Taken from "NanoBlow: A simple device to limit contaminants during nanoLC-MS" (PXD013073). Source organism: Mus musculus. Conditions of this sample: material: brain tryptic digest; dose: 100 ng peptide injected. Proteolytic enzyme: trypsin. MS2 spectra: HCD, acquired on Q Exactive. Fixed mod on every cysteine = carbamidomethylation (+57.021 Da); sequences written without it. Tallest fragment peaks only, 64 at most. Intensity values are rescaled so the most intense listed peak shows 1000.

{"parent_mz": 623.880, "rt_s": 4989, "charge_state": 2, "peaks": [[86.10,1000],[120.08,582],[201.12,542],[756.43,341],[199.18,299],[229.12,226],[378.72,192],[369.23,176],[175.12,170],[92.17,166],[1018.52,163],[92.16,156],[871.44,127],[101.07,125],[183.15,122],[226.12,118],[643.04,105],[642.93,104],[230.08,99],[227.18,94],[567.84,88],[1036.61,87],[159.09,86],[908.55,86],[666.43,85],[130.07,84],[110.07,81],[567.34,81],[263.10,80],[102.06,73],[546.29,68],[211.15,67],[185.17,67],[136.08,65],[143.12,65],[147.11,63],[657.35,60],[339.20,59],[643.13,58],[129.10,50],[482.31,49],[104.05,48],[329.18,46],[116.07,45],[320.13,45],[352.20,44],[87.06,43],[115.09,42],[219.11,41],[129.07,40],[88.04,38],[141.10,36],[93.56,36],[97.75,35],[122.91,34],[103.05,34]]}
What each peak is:
175.12,y1 +R
369.23,y3 +PP
482.31,y4 +L
666.43,y6 +AL
908.55,y8 +LE
1036.61,y9 +Q
567.34,y10++ +P
211.15,b2 +LP
339.20,b3 +Q
352.20,y3-NH3
183.15,a2
86.10,imm(L/I)
101.07,imm(Q)
102.06,imm(E)
567.84,y10++ iso1
Possible identities:
1. LPQLEALLPPR, very strong
Modified residues: none; Molecular formula: C58H99N15O15; Calculated mass: 1245.7445 Da; Intensity explained: 33%; Protein's organism: Mus musculus; Observed mass: 1245.745 Da